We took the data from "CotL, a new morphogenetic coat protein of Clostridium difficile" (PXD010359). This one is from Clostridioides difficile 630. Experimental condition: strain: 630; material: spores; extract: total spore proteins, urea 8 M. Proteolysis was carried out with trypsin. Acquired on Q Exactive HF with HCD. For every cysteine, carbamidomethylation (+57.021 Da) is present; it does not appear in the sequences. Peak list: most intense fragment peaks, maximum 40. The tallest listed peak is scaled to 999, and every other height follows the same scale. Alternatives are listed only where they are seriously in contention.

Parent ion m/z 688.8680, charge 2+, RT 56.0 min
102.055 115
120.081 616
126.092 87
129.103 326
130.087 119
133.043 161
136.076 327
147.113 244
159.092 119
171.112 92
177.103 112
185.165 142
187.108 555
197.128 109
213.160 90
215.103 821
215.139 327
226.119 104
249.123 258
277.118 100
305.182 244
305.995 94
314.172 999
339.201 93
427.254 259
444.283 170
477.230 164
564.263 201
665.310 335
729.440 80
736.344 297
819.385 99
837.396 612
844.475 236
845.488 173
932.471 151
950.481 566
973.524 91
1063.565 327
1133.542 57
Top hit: DVVILTATSGDTGK
Conf.: 0.99
Mods: none | Calculated mass: 1375.7195 Da | Error: +1.4 ppm | Share of listed intensity explained: 69% | Backbone bonds with an ion: 10 of 13 | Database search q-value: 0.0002 | Protein: Threonine synthase (thrC, Q185Q9) | Position in protein: 133-146 | Organism: Clostridioides difficile | Precursor neutral mass: 1375.721 Da
Peak labels: 129.103 = y1-H2O; 130.087 = y1-NH3; 147.113 = y1; 185.165 = int VI-CO; 187.108 = a2; 197.128 = int LT-H2O; 213.160 = int VI; 215.103 = b2; 215.139 = int LT; 305.182 = y3; 314.172 = b3; 427.254 = b4; 477.230 = y5; 564.263 = y6; 665.310 = y7; 736.344 = y8; 819.385 = y9-H2O; 837.396 = y9; 932.471 = y10-H2O; 950.481 = y10; 1063.565 = y11